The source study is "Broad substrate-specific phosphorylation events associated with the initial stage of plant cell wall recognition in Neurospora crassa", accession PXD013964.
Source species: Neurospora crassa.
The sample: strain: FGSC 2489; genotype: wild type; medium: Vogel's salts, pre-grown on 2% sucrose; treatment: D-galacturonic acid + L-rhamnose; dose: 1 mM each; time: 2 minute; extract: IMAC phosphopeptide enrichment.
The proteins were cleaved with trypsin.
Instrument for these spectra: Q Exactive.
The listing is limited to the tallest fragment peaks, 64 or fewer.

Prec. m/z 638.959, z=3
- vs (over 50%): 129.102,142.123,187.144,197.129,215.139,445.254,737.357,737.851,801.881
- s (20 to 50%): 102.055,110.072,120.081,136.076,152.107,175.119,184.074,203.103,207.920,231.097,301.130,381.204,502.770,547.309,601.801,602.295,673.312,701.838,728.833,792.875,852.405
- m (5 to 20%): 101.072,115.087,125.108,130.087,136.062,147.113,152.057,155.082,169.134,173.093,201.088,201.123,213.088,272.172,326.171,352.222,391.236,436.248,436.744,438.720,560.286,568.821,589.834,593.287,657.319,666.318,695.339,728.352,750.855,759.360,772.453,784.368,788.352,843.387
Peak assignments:
y1 +K 147.11
y3 +PF 391.24
y5^2 +RR 352.22
y7^2 +GE 445.25
y8^2 +D 502.77
y9^2 +D 560.29
b2 +LT 215.14
y1-H2O 129.10
y1-NH3 130.09
y7-H2O^2 436.25
y7-NH3^2 436.74
y10-H3PO4^2 601.80
y11-H3PO4^2 666.32
y12-H3PO4^2 701.84
y13-H3PO4^2 737.36
y14-H3PO4^2 801.88
y15-H3PO4^2 852.41
b2-H2O 197.13
b3-H2O 326.17
a2 187.14
int(EA-CO) 173.09
int(EA) 201.09
int(TE-CO) 203.10
int(TE-H2O) 213.09
int(TE) 231.10
imm. E 102.06
imm. F 120.08
Top hit: LTEAAET[Phospho]DDGERRPFK
Certainty: 99%
Also possible: nothing close
Chemical formula: C77H124N23O32P | Protein: Large ribosomal subunit protein uL18 (rpl-5, O59953) | Position in protein: 131-146 | Measured neutral mass: 1913.855 Da